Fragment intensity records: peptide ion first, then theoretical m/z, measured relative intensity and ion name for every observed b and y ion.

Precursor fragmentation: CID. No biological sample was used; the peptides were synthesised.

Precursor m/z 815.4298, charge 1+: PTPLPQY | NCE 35
310.1397	1	y2
407.1925	100	y3
409.2445	9	b4
506.2973	3	b5
520.2766	4	y4
617.3293	83	y5
634.3559	16	b6
718.3770	4	y6

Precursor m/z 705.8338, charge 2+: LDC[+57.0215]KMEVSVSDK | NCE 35
262.1397	2	y2
349.1718	8	y3
389.1489	6	b3
438.7013	1	b7++
448.2402	5	y4
482.2173	1	b8++
511.7630	3	y9++
517.2439	5	b4
531.7515	1	b9++
535.2722	16	y5
575.2676	2	b10++
591.7783	100	y10++
632.7811	2	b11++
634.3406	10	y6
648.2844	11	b5
649.2917	17	y11++
763.3832	14	y7
777.3270	6	b6
876.3954	12	b7
894.4237	32	y8
963.4274	2	b8
1022.5187	8	y9
1062.4958	4	b9
1149.5278	2	b10
1182.5493	2	y10
1264.5548	5	b11

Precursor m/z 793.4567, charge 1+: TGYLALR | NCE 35
288.2030	9	y2
322.1397	61	b3
359.2401	13	y3
435.2238	30	b4
472.3242	22	y4
506.2609	100	b5
619.3450	43	b6
635.3875	22	y5
692.4090	23	y6

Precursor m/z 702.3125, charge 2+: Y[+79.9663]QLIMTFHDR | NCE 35
290.1459	4	y2
338.1641	3	y5++
372.0955	39	b2
403.6843	2	y6++
427.2048	14	y3
460.2263	3	y7++
485.1796	46	b3
516.7684	8	y8++
557.7432	6	b8++
574.2732	27	y4
580.7977	42	y9++
598.2637	22	b4
615.2567	5	b9++
675.3209	74	y5
729.3041	8	b5
806.3614	100	y6
830.3518	7	b6
919.4454	44	y7
977.4202	1	b7
1032.5295	35	y8
1114.4791	7	b8
1160.5881	5	y9
1229.5061	17	b9

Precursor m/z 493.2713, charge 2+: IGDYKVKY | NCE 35
171.1128	16	b2
182.0812	33	y1
286.1397	29	b3
310.1761	25	y2
350.7050	22	y5++
402.7343	61	b7++
408.2185	47	y6++
409.2445	15	y3
436.7292	100	y7++
449.2031	10	b4
537.3395	22	y4
577.2980	13	b5
676.3665	52	b6
700.4028	47	y5
804.4614	49	b7
815.4298	39	y6
872.4512	81	y7

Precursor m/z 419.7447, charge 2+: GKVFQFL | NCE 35
132.1019	19	y1
186.1237	29	b2
279.1703	100	y2
285.1921	12	b3
354.1974	22	b6++
391.2340	7	y6++
407.2289	68	y3
432.2605	51	b4
554.2973	29	y4
560.3191	80	b5
653.3657	65	y5
707.3875	68	b6

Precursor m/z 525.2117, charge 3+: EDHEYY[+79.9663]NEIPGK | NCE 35
204.1343	4	y2
245.0768	1	b2
301.1870	100	y3
329.1819	4	y6++
382.1357	2	b3
414.2711	36	y4
450.6968	21	y7++
459.1393	9	b6++
511.1783	5	b4
516.1608	38	b7++
543.3137	11	y5
580.6821	28	b8++
596.7498	14	y9++
637.2241	19	b9++
657.3566	20	y6
665.2792	1	y10++
674.2416	7	b5
685.7505	2	b10++
722.7927	1	y11++
900.3863	3	y7
917.2713	2	b6
1160.3568	4	b8

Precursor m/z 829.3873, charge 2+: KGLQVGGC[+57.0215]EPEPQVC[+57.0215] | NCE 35
278.1169	7	y2
427.2664	2	b4
503.2282	49	y4
526.3348	8	b5
583.3562	2	b6
640.3777	2	b7
690.8325	17	b13++
729.3236	26	y6
740.3666	100	b14++
800.4083	8	b8
858.3662	4	y7
929.4509	36	b9
1018.3969	1	y8
1026.5037	2	b10
1075.4183	2	y9
1132.4398	10	y10
1155.5463	90	b11
1231.5082	4	y11
1252.5990	2	b12
1359.5668	1	y12
1380.6576	14	b13
1479.7261	5	b14

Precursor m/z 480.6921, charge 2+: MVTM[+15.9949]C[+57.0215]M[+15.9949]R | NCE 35
175.1190	5	y1
231.1162	28	b2
322.1544	7	y2
332.1638	6	b3
365.6377	88	y5++
415.1719	7	y6++
629.2204	13	y4
639.2299	2	b5
730.2681	100	y5
786.2653	3	b6
829.3365	8	y6

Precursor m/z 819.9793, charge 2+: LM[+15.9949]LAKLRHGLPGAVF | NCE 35
393.2133	2	y4
490.2660	7	y5
575.3499	2	b10++
597.8589	2	y11++
623.8763	20	b11++
633.3775	2	y12++
652.3870	1	b12++
660.3715	2	y7
686.4269	1	b6
687.9056	16	b13++
689.9195	2	y13++
737.4398	100	b14++
763.4372	2	y14++
797.4304	7	y8
842.5281	1	b7
953.5316	2	y9
979.5870	1	b8
1036.6084	1	b9
1066.6156	3	y10
1149.6925	11	b10
1194.7106	1	y11
1246.7452	1	b11
1265.7477	1	y12

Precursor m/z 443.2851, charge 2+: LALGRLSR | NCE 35
175.1190	76	y1
185.1284	81	b2
262.1510	26	y2
266.1717	7	y4++
294.6824	19	y5++
298.2125	7	b3
351.2245	79	y6++
355.2340	2	b4
356.2292	2	b7++
375.2350	55	y3
386.7430	83	y7++
511.3351	38	b5
531.3362	5	y4
588.3576	26	y5
624.4191	19	b6
701.4417	24	y6
711.4512	100	b7
772.4788	7	y7

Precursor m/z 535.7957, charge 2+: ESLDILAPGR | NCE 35
175.1190	3	y1
217.0819	11	b2
329.1932	67	y3
330.1660	16	b3
371.2163	2	y7++
400.2303	100	y4
427.7584	8	y8++
445.1929	18	b4
471.2744	1	y9++
513.3143	87	y5
558.2770	41	b5
626.3984	16	y6
671.3610	57	b6
741.4254	16	y7
742.3981	50	b7
839.4509	2	b8
854.5094	15	y8
941.5414	1	y9